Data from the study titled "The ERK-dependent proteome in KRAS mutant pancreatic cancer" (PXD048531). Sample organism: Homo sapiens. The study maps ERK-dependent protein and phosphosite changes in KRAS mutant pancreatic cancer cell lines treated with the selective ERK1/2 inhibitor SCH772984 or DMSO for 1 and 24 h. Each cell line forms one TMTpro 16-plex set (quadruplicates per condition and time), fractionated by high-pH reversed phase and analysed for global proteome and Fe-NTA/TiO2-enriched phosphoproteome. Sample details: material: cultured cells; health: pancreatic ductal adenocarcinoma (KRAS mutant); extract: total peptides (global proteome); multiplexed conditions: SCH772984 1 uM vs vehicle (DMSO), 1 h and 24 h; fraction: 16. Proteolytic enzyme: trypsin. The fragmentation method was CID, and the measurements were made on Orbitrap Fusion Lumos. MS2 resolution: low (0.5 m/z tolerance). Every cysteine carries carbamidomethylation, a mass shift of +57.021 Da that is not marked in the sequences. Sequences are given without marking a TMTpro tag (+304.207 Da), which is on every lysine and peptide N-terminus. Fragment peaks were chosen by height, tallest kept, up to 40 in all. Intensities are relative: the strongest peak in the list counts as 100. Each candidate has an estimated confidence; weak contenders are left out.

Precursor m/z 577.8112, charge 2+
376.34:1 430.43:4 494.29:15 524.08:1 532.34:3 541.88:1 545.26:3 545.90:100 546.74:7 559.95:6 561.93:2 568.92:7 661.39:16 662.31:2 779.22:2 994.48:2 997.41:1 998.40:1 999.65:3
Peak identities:
y4 494.29
b1 376.34
b4 661.39
precursor-H2O(2+) 568.92
b4 M+1 662.31
Proposed sequence: AAVDAM(ox)TR - probable
Theoretical neutral mass: 1153.6086 Da | Protein match: Peroxisomal 2,4-dienoyl-CoA reductase [(3E)-enoyl-CoA-producing] (DECR2, Q9NUI1)